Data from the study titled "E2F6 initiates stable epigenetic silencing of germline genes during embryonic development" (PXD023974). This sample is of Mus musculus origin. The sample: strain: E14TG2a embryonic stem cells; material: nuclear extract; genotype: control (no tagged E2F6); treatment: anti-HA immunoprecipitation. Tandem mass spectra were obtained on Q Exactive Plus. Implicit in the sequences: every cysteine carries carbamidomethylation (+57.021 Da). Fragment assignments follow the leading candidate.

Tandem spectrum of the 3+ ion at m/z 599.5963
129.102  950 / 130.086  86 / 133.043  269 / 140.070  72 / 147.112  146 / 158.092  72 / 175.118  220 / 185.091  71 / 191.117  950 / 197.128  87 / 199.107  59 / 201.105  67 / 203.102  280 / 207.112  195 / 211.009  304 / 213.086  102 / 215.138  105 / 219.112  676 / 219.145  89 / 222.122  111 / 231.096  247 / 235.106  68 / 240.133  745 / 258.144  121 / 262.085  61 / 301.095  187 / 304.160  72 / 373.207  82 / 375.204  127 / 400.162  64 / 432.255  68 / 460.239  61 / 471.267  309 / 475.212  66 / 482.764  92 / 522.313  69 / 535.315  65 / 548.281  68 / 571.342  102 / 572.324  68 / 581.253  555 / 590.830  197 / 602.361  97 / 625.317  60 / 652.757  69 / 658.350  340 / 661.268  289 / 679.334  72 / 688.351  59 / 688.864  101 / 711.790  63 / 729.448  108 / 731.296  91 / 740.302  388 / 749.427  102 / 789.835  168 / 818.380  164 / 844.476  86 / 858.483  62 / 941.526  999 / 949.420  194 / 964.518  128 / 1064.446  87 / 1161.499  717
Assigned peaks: {"175.12": "y1 +R", "304.16": "y2 +E", "432.26": "y3 +K", "658.35": "y5 +PE", "818.38": "y6 +C", "949.42": "y7 +M", "475.21": "y7 2+", "1064.45": "y8 +D", "1161.50": "y9 +P", "581.25": "y9 2+", "661.27": "y10 2+ +C", "711.79": "y11 2+ +T", "740.30": "y12 2+ +G", "789.84": "y13 2+ +V", "219.11": "b2 +AF", "375.20": "b4 +VG", "158.09": "y1-NH3", "652.76": "y10-NH3 2+", "731.30": "y12-H2O 2+", "191.12": "a2", "185.09": "int PD-CO", "213.09": "int PD", "240.13": "int EK-H2O", "258.14": "int EK", "262.09": "int TC", "133.04": "imm C(cam)"}
Leading candidate: AFVGTCPDMCPEKER - secure
Theoretical neutral mass: 1795.7692 Da
Matched intensity: 52%
Protein match: Germinal-center associated nuclear protein (Mcm3ap, Q9WUU9)
Residues: 625-639
Observed mass: 1795.767 Da